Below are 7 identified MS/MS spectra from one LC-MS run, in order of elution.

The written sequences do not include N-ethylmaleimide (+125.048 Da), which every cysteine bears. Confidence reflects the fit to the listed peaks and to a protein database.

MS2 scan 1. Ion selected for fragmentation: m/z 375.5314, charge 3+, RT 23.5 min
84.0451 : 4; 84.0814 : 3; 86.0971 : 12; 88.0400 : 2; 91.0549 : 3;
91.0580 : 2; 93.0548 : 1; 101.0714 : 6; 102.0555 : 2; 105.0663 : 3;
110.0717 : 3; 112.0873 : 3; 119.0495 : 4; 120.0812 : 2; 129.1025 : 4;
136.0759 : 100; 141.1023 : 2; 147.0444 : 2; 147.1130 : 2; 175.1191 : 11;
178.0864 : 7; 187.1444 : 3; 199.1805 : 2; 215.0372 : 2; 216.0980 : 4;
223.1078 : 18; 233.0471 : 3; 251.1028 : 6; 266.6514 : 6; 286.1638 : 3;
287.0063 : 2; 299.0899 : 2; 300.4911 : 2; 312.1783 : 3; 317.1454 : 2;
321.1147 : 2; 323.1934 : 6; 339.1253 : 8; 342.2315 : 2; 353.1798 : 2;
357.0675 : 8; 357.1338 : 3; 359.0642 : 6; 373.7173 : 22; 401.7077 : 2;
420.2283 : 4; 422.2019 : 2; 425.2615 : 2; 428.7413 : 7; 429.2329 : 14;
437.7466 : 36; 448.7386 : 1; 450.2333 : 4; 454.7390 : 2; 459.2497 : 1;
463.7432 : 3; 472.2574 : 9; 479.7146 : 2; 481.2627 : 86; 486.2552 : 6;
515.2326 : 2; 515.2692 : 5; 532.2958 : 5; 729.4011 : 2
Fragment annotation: 136.0759 [immonium Y]; 481.2627 [y9++]; 437.7466 [y8++]; 373.7173 [y7++]; 223.1078 [a2]; 429.2329 [y8-NH3++]; 86.0971 [immonium L/I]; 175.1191 [y1]; 472.2574 [y9-H2O++]; 428.7413 [y8-H2O++]; 323.1934 [y6++]; 101.0714 [immonium Q]; 251.1028 [b2]; 266.6514 [y5++]; 532.2958 [y5]; 515.2692 [y5-NH3]; 216.0980 [SQ internal]; 84.0451 [immonium Q-NH3]; 112.0873 [immonium R-NH3]; 729.4011 [y7-NH3]; 317.1454 [SQT internal]
Interpretation: YSQTIGGSRR [near certain, 99%]
Theoretical neutral mass: 1123.5734 Da | Order taken from the database: G6-R9

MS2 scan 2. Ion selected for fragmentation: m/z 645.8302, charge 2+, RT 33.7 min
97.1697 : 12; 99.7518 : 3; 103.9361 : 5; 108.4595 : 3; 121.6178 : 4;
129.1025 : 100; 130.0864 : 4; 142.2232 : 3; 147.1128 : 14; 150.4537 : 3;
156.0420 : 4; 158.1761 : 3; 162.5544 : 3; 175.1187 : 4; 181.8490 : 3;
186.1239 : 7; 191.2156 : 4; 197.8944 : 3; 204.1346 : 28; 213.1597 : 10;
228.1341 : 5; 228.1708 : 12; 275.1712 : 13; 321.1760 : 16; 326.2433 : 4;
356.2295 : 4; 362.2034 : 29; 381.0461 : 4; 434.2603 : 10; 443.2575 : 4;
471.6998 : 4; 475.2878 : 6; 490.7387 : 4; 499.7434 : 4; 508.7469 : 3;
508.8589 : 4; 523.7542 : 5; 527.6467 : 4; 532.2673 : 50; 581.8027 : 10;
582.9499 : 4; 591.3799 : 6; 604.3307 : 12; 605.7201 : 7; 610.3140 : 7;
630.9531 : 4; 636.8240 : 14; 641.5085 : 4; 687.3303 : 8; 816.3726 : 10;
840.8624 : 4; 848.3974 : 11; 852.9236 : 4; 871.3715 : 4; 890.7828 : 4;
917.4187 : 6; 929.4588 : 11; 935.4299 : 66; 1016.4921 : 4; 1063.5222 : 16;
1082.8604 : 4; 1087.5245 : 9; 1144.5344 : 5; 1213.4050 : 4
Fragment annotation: 129.1025 [y1-H2O]; 935.4299 [y9]; 532.2673 [y10++]; 362.2034 [y4]; 204.1346 [y2]; 1063.5222 [y10]; 147.1128 [y1]; 636.8240 [precursor-H2O++]; 275.1712 [y3]; 228.1708 [VK internal]; 604.3307 [y6]; 929.4588 [b9]; 848.3974 [y8]; 816.3726 [b8]; 581.8027 [y11++]; 1087.5245 [b11]; 687.3303 [b7]; 610.3140 [y12++]; 186.1239 [y2-H2O]; 917.4187 [y9-H2O]; 475.2878 [y5]; 228.1341 [b3]; 523.7542 [y10-NH3++]; 130.0864 [y1-NH3]; 499.7434 [b10-H2O++]; 1016.4921 [b10]; 356.2295 [b4]; 443.2575 [b5]; 508.7469 [b10++]
Interpretation: AGVKSEDEISAGK [near certain, 99%]
Theoretical neutral mass: 1289.6463 Da | Order taken from the database: E6-D7

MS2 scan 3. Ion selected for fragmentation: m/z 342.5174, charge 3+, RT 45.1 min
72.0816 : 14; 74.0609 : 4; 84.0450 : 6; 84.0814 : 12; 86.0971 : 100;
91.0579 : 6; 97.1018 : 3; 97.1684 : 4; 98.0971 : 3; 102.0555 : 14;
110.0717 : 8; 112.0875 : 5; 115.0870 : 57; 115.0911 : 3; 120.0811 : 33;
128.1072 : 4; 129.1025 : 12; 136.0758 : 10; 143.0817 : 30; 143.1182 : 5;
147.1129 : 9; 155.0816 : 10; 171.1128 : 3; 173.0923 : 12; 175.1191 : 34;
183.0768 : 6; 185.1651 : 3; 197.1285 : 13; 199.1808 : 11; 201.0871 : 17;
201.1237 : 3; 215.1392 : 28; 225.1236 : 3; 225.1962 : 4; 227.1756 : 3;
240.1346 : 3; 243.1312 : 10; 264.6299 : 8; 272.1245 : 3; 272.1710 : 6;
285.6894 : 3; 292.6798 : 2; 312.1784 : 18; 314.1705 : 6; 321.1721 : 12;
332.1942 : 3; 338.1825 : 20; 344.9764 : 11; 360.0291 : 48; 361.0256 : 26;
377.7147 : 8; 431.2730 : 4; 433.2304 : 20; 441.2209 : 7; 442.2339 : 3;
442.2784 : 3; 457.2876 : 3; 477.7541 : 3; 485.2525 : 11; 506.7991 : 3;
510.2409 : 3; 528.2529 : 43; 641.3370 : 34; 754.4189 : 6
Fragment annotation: 86.0971 [immonium L/I]; 115.0870 [a2]; 528.2529 [y4]; 175.1191 [y1]; 641.3370 [y5]; 143.0817 [b2]; 433.2304 [y7-H2O++]; 312.1784 [y2]; 201.0871 [AE internal]; 102.0555 [immonium E]; 321.1721 [y5++]; 173.0923 [AE-CO internal]; 199.1808 [IL-CO internal]; 264.6299 [y4++]; 110.0717 [immonium H]; 377.7147 [y6++]; 441.2209 [y3]; 84.0450 [immonium E-H2O]; 754.4189 [y6]; 183.0768 [AE-H2O internal]; 314.1705 [AEI internal]; 112.0875 [immonium R-NH3]; 442.2339 [y7++]; 272.1245 [b3]; 477.7541 [y8++]; 227.1756 [IL internal]; 201.1237 [LS internal]; 510.2409 [y4-H2O]
Interpretation: AAEILSEHR [near certain, 99%]
Theoretical neutral mass: 1024.5302 Da | Order taken from the database: none

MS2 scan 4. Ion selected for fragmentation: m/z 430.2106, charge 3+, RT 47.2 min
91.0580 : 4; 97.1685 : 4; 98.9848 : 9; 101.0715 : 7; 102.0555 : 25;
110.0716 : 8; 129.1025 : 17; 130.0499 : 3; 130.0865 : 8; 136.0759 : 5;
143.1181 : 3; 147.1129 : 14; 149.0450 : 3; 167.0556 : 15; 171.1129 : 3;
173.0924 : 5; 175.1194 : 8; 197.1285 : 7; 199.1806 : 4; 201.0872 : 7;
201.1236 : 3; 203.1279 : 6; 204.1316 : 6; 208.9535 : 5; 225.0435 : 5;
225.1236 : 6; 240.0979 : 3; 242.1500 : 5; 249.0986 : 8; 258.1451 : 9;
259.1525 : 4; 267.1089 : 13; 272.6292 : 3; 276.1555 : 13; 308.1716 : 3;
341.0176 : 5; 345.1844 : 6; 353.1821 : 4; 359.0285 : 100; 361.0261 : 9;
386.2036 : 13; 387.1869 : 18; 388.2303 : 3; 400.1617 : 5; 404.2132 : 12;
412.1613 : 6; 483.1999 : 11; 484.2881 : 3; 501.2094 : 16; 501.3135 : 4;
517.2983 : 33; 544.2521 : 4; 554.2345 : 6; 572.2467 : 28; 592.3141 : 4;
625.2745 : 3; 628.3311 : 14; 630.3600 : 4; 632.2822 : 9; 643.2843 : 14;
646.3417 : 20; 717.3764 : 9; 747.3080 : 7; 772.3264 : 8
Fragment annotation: 517.2983 [y4]; 572.2467 [b5]; 102.0555 [a1]; 646.3417 [y5]; 387.1869 [y3-NH3]; 129.1025 [y1-H2O]; 501.2094 [b4]; 147.1129 [y1]; 628.3311 [y5-H2O]; 643.2843 [b6]; 267.1089 [b2]; 276.1555 [y2]; 386.2036 [y3-H2O]; 404.2132 [y3]; 483.1999 [b4-H2O]; 717.3764 [y6]; 258.1451 [y2-H2O]; 772.3264 [b7]; 130.0865 [y1-NH3]; 110.0716 [immonium H]; 249.0986 [b2-H2O]; 101.0715 [immonium Q]; 201.0872 [AE internal]; 554.2345 [b5-H2O]; 412.1613 [b3-H2O]; 173.0924 [AE-CO internal]; 136.0759 [immonium Y]; 242.1500 [IQ internal]; 259.1525 [y4++]; 544.2521 [a5]; 625.2745 [b6-H2O]
Interpretation: EHYAAAEIQEK [near certain, 99%]
Theoretical neutral mass: 1287.6095 Da | Order taken from the database: E1-H2, Y3-A4

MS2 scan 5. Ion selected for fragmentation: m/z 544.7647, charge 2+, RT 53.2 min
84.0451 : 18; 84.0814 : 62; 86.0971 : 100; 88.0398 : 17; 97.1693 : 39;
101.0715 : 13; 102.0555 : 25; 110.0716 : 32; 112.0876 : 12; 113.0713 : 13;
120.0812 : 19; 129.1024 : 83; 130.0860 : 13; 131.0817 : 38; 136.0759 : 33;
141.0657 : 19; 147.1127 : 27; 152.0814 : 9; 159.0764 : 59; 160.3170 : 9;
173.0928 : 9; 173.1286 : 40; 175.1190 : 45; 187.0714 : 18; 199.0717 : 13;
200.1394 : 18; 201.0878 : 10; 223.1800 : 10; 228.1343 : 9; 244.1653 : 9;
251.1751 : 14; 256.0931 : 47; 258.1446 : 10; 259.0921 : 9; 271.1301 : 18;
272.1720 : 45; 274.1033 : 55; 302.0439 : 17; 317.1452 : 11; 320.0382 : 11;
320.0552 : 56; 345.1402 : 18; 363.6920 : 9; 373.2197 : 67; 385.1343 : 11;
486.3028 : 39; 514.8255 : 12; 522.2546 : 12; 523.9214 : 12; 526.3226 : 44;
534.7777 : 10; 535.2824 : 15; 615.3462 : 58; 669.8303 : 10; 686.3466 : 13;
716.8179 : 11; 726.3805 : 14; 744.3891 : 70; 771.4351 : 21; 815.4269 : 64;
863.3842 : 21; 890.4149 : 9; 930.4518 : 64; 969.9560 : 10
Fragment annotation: 86.0971 [immonium L/I]; 744.3891 [y6]; 373.2197 [y3]; 930.4518 [y8]; 815.4269 [y7]; 159.0764 [b2]; 615.3462 [y5]; 274.1033 [b3]; 256.0931 [b3-H2O]; 175.1190 [y1]; 272.1720 [y2]; 486.3028 [y4]; 131.0817 [a2]; 102.0555 [immonium E]; 141.0657 [b2-H2O]; 187.0714 [DA internal]; 345.1402 [b4]; 84.0451 [immonium E-H2O]; 88.0398 [immonium D]; 726.3805 [y6-H2O]; 112.0876 [immonium R-NH3]; 317.1452 [a4]; 201.0878 [AE internal]; 259.0921 [EE internal]; 173.0928 [AE-CO internal]; 363.6920 [y6-H2O++]
Interpretation: ASDAEELTPR [near certain, 99%]
Theoretical neutral mass: 1087.5146 Da | Order taken from the database: A1-S2

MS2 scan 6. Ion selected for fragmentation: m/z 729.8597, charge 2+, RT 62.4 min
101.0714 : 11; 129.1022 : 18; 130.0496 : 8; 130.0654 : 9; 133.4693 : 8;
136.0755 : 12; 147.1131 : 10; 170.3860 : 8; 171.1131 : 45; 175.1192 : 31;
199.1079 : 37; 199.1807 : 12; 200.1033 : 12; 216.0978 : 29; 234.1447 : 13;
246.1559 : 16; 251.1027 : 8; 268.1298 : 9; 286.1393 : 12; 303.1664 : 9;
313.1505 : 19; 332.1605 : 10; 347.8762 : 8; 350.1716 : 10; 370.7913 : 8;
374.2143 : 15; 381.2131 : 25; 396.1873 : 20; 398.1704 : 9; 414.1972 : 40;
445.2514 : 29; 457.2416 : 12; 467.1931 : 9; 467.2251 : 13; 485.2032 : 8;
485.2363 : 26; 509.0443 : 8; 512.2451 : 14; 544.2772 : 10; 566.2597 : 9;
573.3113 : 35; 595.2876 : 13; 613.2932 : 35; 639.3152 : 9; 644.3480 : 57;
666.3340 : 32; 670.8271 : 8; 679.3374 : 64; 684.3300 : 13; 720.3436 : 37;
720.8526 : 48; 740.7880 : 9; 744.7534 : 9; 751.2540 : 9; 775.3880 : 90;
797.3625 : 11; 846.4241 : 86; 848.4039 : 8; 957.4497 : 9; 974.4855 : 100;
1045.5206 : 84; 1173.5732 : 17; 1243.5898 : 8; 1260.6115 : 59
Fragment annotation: 974.4855 [y9]; 775.3880 [y7]; 846.4241 [y8]; 1045.5206 [y10]; 679.3374 [y13++]; 1260.6115 [y12]; 644.3480 [y6]; 720.8526 [precursor-H2O++]; 171.1131 [a2]; 414.1972 [b4]; 199.1079 [b2]; 613.2932 [b6]; 573.3113 [y5]; 175.1192 [y1]; 216.0978 [SQ internal]; 445.2514 [y4]; 485.2363 [b5]; 396.1873 [b4-H2O]; 313.1505 [PSQ internal]; 1173.5732 [y11]; 246.1559 [y2]; 374.2143 [y3]; 512.2451 [PSQAQ internal]; 595.2876 [b6-H2O]; 684.3300 [b7]; 467.2251 [b5-H2O]; 200.1033 [QA internal]; 286.1393 [b3]; 457.2416 [a5]; 101.0714 [immonium Q]; 797.3625 [b8-H2O]; 957.4497 [y9-NH3]; 268.1298 [b3-H2O]; 1243.5898 [y12-NH3]; 670.8271 [y13-NH3++]
Interpretation: TPSQAQAMAQAQAR [near certain, 99%]
Theoretical neutral mass: 1457.7045 Da | Order taken from the database: none

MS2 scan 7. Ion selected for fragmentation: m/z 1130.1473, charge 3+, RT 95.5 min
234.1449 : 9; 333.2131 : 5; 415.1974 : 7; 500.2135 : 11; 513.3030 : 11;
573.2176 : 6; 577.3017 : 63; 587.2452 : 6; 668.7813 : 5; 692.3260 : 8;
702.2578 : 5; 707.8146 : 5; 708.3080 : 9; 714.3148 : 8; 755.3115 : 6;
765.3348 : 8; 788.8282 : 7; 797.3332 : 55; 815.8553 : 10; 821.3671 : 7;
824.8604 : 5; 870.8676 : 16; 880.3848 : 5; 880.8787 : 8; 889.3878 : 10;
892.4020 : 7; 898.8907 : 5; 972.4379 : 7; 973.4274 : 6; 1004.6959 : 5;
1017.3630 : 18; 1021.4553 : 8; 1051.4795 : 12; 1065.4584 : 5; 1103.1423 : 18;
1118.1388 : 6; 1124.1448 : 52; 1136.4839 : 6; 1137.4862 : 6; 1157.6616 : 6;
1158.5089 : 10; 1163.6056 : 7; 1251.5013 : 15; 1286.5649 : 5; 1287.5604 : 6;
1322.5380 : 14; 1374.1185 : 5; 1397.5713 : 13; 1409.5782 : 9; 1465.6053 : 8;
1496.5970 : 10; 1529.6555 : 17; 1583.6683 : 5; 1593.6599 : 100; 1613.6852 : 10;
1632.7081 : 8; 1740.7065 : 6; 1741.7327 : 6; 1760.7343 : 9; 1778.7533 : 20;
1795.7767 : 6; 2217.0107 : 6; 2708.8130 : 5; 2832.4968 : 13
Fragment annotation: 1593.6599 [y15]; 577.3017 [y5]; 797.3332 [y15++]; 1124.1448 [precursor-H2O+++]; 1778.7533 [b16-NH3]; 1529.6555 [y15-CH4SO]; 870.8676 [y16++]; 1251.5013 [y11]; 1322.5380 [y12]; 1397.5713 [b26-H2O++]; 500.2135 [b5-NH3]; 513.3030 [y5-CH4SO]; 1496.5970 [y14]; 889.3878 [b16-H2O++]; 1158.5089 [b11-NH3]; 815.8553 [b15-H2O++]; 1409.5782 [y13]; 708.3080 [b13-NH3++]; 234.1449 [y2]; 1021.4553 [y9]; 692.3260 [y6]; 765.3348 [y15-CH4SO++]; 714.3148 [b7-H2O]; 788.8282 [y15-NH3++]; 972.4379 [b9-NH3]; 892.4020 [y8]; 821.3671 [y7]; 587.2452 [b6-NH3]; 1795.7767 [b16]; 1740.7065 [y16]; 1137.4862 [y10 isotope]; 573.2176 [PSSADD internal]; 1287.5604 [b12-NH3 isotope]; 1136.4839 [y10]; 1286.5649 [b12-NH3]; 707.8146 [b13-H2O++]; 333.2131 [y3]; 824.8604 [b15++]
Interpretation: QPAYGSQKEGEQEESFPSSADDEAEDPM(+15.99)VSK [very likely, 90%]
Theoretical neutral mass: 3387.4209 Da | Order taken from the database: Q1-S15, P27-M28, S30-K31

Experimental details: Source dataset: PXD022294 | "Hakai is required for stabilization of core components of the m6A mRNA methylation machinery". Sample species: Drosophila melanogaster. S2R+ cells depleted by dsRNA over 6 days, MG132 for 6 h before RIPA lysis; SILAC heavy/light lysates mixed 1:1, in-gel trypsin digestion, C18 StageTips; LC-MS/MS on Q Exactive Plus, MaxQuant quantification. Sample conditions: strain: S2R+; material: cells; genotype: control knockdown (lacZ dsRNA). Proteolysis: trypsin. Fragmentation by HCD; spectra measured on Q Exactive Plus.